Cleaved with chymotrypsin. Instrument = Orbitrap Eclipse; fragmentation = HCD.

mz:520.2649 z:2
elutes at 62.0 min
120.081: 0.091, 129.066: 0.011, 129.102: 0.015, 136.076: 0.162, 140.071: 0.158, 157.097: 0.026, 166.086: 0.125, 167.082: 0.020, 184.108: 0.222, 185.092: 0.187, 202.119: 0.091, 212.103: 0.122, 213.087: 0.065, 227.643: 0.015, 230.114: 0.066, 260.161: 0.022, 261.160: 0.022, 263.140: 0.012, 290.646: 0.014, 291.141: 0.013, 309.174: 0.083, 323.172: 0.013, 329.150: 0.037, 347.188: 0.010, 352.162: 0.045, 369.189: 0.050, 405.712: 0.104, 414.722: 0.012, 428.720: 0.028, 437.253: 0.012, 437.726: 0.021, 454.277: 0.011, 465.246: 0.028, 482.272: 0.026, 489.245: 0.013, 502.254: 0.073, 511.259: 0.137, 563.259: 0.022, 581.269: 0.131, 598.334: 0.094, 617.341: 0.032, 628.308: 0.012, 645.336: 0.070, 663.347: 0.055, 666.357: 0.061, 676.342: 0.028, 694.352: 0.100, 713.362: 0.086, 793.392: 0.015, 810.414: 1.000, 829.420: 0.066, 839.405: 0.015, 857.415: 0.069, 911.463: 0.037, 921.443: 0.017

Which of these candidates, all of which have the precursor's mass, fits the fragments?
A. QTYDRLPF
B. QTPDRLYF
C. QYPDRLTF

Answer: B

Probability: 0.99
Annotation: 166.086 y1; 329.150 y2; 598.334 y4; 713.362 y5; 810.414 y6; 405.712 y6 2+; 911.463 y7; 230.114 b2; 437.726 b7 2+; 793.392 y6-NH3; 212.103 b2-H2O; 213.087 b2-NH3; 581.269 b5-NH3; 290.646 b5-H2O 2+; 291.141 b5-NH3 2+; 694.352 b6-NH3; 347.188 b6-H2O 2+; 857.415 b7-NH3; 428.720 b7-H2O 2+; 202.119 a2; 511.259 precursor-H2O 2+; 369.189 internal PDR; 482.272 internal PDRL; 645.336 internal PDRLY; 120.081 imm(F); 136.076 imm(Y)